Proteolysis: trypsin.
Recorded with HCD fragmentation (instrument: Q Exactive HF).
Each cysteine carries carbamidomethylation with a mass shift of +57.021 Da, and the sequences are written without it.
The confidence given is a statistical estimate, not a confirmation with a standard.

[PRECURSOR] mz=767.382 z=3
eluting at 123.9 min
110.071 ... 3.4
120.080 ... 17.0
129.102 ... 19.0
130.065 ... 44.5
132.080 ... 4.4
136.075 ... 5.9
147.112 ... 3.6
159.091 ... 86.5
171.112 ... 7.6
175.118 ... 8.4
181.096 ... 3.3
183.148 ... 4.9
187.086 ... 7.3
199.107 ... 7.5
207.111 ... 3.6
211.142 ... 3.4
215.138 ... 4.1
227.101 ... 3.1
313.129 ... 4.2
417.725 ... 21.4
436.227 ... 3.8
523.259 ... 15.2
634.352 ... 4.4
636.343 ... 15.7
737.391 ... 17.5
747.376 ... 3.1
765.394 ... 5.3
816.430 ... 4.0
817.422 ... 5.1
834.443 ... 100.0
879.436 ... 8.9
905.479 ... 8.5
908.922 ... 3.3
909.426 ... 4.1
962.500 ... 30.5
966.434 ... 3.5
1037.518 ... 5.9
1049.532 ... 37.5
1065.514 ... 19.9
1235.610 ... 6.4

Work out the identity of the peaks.
120.080 (immonium F), 159.091 (immonium W), 171.112 (PT-CO internal), 175.118 (y1), 181.096 (PT-H2O internal), 199.107 (PT internal), 211.142 (b2-NH3), 215.138 (TL internal), 417.725 (y7 2+), 436.227 (y3), 523.259 (y4), 634.352 (b6), 636.343 (y5), 737.391 (y6), 747.376 (b7-H2O), 765.394 (b7), 816.430 (y7-H2O), 817.422 (y7-NH3), 834.443 (y7), 879.436 (b9), 905.479 (y8), 962.500 (y9), 1037.518 (a10), 1049.532 (y10), 1065.514 (b10), 1235.610 (y11)

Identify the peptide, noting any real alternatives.
KVTSFAMGGWWSGAPTLSFNR
How sure: 0.99

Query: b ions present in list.
b6, b7, b9 and b10.

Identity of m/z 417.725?
The peak at m/z 417.725 belongs to y7 2+, i.e. the last 7 residues (PTLSFNR), charge 2+.

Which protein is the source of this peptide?
Rhodanese-like domain-containing protein 11, chloroplastic (STR11, Q0WWT7, Arabidopsis thaliana), residues 144 to 164 (shared; other genes: 2).

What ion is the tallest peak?
It is y7 at m/z 834.443: the last 7 residues (PTLSFNR), charge 1+.